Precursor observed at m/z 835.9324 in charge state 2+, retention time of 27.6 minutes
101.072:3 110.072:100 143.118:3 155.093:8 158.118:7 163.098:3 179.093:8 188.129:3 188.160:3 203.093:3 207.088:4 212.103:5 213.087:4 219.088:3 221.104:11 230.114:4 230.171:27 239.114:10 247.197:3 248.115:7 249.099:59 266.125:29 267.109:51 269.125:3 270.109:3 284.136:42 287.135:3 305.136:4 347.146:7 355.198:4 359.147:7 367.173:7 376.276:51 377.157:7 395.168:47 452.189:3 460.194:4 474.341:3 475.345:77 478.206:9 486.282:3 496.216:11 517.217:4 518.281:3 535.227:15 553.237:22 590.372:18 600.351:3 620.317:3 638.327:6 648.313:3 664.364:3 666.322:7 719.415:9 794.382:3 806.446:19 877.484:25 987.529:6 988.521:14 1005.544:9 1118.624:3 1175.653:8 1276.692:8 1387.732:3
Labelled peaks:
376.276  y1
475.345  y2
590.372  y3
719.415  y4
806.446  y5
877.484  y6
1005.544  y7
1118.624  y8
1175.653  y9
1276.692  y10
267.109  b2
395.168  b3
496.216  b4
553.237  b5
666.322  b6
794.382  b7
987.529  y7-H2O
988.521  y7-NH3
1387.732  y11-NH3
249.099  b2-H2O
377.157  b3-H2O
478.206  b4-H2O
535.227  b5-H2O
648.313  b6-H2O
239.114  a2
367.173  a3
638.327  a6
212.103  internal QT-H2O
230.114  internal QT
266.125  internal HQ
269.125  internal QTG-H2O
287.135  internal QTG
101.072  immonium Q
110.072  immonium H
230.171  whole tag
Candidate: [Acetyl]-SHQTGIQASEDVK[TMT6plex]
ID confidence: almost certain
Runners-up: none in contention
Mods: acetylation on the N-terminus and a TMT 6/10/11-plex tag on K13
Theoretical neutral mass: 1669.8474 Da
Precursor error: +1.7 ppm
Protein: Twinfilin-1 (Twf1, Q91YR1)

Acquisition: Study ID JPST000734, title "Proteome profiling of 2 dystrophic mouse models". Taxonomy: Mus musculus. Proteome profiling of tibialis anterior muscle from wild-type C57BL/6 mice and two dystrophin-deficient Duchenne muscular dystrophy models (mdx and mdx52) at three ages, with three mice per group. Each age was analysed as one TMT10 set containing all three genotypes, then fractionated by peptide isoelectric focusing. Experimental condition: strain: C57BL/6 background; material: tibialis anterior muscle; health: mixed: healthy and Duchenne muscular dystrophy models; time: 16 weeks of age; multiplexed genotypes: wild type, mdx, mdx52 (3 mice each); fraction: IEF fraction 44. Protein digestion was performed with trypsin. Data were collected with HCD fragmentation on Q Exactive.